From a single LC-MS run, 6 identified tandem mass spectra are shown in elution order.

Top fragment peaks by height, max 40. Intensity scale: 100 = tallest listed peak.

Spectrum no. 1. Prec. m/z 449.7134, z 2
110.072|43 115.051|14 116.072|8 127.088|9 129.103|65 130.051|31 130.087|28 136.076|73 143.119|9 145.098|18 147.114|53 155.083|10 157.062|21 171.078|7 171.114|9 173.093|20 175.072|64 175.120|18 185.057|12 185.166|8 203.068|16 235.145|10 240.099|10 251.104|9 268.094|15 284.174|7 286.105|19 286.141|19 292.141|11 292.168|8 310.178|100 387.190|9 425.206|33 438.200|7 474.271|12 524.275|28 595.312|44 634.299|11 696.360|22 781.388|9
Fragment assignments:
m/z 147.11: y1 +K
m/z 310.18: y2 +Y
m/z 425.21: y3 +D
m/z 524.28: y4 +V
m/z 595.31: y5 +A
m/z 696.36: y6 +T
m/z 203.07: b2 +DS
m/z 129.10: y1-H2O
m/z 130.09: y1-NH3
m/z 292.17: y2-H2O
m/z 185.06: b2-H2O
m/z 286.11: b3-H2O
m/z 175.07: a2
m/z 143.12: internal AV-CO
m/z 145.10: internal TA-CO
m/z 155.08: internal TA-H2O
m/z 171.11: internal AV
m/z 173.09: internal TA
m/z 286.14: internal AVD
m/z 387.19: internal TAVD
m/z 136.08: imm. Y
Top candidate: DSTAVDYK 99%
Bond coverage: 6 of 7
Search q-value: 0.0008
Protein: Small ribosomal subunit protein eS7 (RPS7A, Q5AJ93)
Residues: 154-161

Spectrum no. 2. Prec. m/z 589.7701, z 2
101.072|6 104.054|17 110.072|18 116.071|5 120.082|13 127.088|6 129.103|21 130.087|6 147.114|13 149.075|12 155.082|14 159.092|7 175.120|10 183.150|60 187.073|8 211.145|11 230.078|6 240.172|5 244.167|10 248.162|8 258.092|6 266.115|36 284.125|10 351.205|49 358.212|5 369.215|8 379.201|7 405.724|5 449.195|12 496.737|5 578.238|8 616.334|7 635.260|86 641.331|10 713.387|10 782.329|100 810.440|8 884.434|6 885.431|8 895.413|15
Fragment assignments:
m/z 175.12: y1 +R
m/z 449.20: y3 +NC(+57.02)
m/z 578.24: y4 +E
m/z 635.26: y5 +G
m/z 782.33: y6 +F
m/z 895.41: y7 +I
m/z 496.74: y8^2 +P
m/z 187.07: b2 +EG
m/z 284.13: b3 +P
m/z 266.12: b3-H2O
m/z 379.20: b4-H2O
m/z 127.09: internal GP-CO
m/z 155.08: internal GP
m/z 183.15: internal PI-CO
m/z 211.15: internal PI
m/z 358.21: internal PIF
m/z 120.08: imm. F
Top candidate: EGPIFGENC(+57.02)R 99%
Bond coverage: 7 of 9
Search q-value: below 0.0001
Protein: Elongation factor 2 (EFT2, Q5A0M4)
Residues: 673-682

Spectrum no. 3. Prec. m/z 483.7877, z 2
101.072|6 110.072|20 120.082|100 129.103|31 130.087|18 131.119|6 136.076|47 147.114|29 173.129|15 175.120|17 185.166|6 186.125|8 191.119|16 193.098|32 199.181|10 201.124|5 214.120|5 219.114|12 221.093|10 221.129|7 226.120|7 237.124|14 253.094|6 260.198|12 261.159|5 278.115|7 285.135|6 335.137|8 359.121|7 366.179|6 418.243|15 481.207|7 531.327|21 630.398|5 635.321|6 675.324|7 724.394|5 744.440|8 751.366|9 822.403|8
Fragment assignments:
m/z 147.11: y1 +K
m/z 260.20: y2 +I
m/z 129.10: y1-H2O
m/z 130.09: y1-NH3
m/z 418.24: y7-H2O^2
m/z 199.18: a2
m/z 110.07: imm. H
Top candidate: LIDHLDIK 90%
Bond coverage: 2 of 7
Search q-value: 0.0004
Protein: Importin-alpha export receptor (CAALFM_C107690CA, A0A1D8PE78)
Residues: 516-523

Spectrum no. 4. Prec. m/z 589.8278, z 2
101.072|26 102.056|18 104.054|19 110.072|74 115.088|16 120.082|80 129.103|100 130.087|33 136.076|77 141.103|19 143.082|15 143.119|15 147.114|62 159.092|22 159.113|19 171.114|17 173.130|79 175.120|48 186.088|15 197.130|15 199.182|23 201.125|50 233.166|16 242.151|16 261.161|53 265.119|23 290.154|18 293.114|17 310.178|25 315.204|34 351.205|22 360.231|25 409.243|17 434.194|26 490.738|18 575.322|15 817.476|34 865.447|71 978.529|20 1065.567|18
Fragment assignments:
m/z 147.11: y1 +K
m/z 310.18: y2 +Y
m/z 865.45: y7
m/z 978.53: y8 +I
m/z 1065.57: y9 +S
m/z 201.13: b2 +LS
m/z 129.10: y1-H2O
m/z 130.09: y1-NH3
m/z 173.13: a2
m/z 101.07: imm. Q
m/z 102.06: imm. E
m/z 136.08: imm. Y
Top candidate: LSIGQEQIYK 99%
Bond coverage: 5 of 9
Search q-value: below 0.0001
Protein: mRNA export factor MEX67 (MEX67, P84149)
Residues: 386-395

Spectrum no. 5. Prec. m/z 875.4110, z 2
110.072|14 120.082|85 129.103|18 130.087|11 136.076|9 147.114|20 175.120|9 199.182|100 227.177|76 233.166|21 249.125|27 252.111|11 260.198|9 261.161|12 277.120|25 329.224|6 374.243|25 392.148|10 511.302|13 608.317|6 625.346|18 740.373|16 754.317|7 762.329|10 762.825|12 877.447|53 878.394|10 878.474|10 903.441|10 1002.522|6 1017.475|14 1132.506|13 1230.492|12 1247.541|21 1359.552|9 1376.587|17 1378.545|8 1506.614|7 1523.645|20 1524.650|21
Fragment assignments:
m/z 147.11: y1 +K
m/z 260.20: y2 +L
m/z 511.30: y4 +HN
m/z 625.35: y5 +N
m/z 740.37: y6 +D
m/z 903.44: y7 +Y
m/z 1017.48: y8 +N
m/z 1132.51: y9 +D
m/z 1247.54: y10 +D
m/z 1523.65: y12 +FE
m/z 762.33: y12^2
m/z 227.18: b2 +IL
m/z 374.24: b3 +F
m/z 1376.59: b11
m/z 129.10: y1-H2O
m/z 130.09: y1-NH3
m/z 608.32: y5-NH3
m/z 1506.61: y12-NH3
m/z 1359.55: b11-NH3
m/z 199.18: a2
m/z 233.17: internal LF-CO
m/z 249.13: internal FE-CO
m/z 252.11: internal NH
m/z 261.16: internal LF
m/z 277.12: internal FE
m/z 392.15: internal FED
m/z 110.07: imm. H
m/z 120.08: imm. F
m/z 136.08: imm. Y
m/z 762.83: y12^2+i
m/z 1524.65: y12+i
Top candidate: ILFEDDNYDNHNLK 99%
Bond coverage: 12 of 13
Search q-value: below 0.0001
Protein: ER oxidoreductin (ERO1, A0A1D8PER8)
Residues: 389-402

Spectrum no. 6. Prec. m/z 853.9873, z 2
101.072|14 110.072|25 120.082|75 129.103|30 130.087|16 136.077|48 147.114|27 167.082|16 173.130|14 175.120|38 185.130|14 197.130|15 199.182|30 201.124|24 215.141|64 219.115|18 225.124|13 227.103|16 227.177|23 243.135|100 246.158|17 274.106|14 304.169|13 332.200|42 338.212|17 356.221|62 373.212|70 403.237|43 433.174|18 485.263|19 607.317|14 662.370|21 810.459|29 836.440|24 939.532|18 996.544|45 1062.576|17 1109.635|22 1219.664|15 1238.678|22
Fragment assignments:
m/z 147.11: y1 +K
m/z 373.21: y3 +PE
m/z 939.53: y8
m/z 996.54: y9 +G
m/z 1109.64: y10 +I
m/z 1238.68: y11 +E
m/z 243.14: b2 +EL
m/z 356.22: b3 +L
m/z 129.10: y1-H2O
m/z 130.09: y1-NH3
m/z 225.12: b2-H2O
m/z 338.21: b3-H2O
m/z 215.14: a2
m/z 199.18: internal LL-CO
m/z 227.10: internal PE
m/z 227.18: internal LL
Top candidate: ELLIEIGPENLLPEK 99%
Bond coverage: 8 of 14
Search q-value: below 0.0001
Protein: General negative regulator of transcription subunit 1 (CDC39, A0A1D8PQD2)
Residues: 5-19

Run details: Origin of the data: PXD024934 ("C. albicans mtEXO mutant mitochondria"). Organism(s): Candida albicans. The protease here was trypsin. Measured on LTQ Orbitrap Elite (HCD).